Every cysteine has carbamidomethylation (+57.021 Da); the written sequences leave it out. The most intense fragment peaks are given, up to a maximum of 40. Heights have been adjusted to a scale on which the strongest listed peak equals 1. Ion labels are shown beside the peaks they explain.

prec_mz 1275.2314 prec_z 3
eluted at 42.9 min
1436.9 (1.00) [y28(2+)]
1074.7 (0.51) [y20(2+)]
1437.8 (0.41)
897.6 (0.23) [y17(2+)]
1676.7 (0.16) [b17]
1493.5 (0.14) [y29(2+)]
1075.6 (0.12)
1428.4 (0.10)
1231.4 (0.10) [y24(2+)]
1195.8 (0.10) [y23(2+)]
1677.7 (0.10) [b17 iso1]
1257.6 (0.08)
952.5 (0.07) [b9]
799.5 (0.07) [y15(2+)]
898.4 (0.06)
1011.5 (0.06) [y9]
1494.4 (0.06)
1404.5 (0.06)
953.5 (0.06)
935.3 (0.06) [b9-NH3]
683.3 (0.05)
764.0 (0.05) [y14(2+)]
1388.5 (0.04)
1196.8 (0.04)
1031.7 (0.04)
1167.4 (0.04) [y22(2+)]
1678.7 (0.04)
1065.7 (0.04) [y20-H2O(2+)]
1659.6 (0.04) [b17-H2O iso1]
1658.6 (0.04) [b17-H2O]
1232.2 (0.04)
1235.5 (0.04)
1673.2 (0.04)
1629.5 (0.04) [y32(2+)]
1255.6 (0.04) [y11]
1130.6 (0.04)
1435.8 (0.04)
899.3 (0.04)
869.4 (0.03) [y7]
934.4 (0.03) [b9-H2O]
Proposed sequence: YNDSSGSQLPGQEAGGQPQEPVAGVDEDAAADHGWQR
Probability correct: 0.90
Next best: none
Modified residues: none
Chemical formula: C159H235N49O62
Theoretical neutral mass: 3822.6742 Da
Mass error: -0.5 ppm
Bond coverage: 13 of 36
From protein: Uncharacterized protein (CHLRE_17g734350v5, A0A2K3CR91)
Residues: 1551-1587
Taxon: Chlamydomonas reinhardtii

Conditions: organism=Chlamydomonas reinhardtii. Recorded for this sample: run type: fraction series; material: whole cells; fraction: 50. Cleaved with trypsin. Method used for fragmentation: CID. MS2 resolution: low (0.5 m/z tolerance).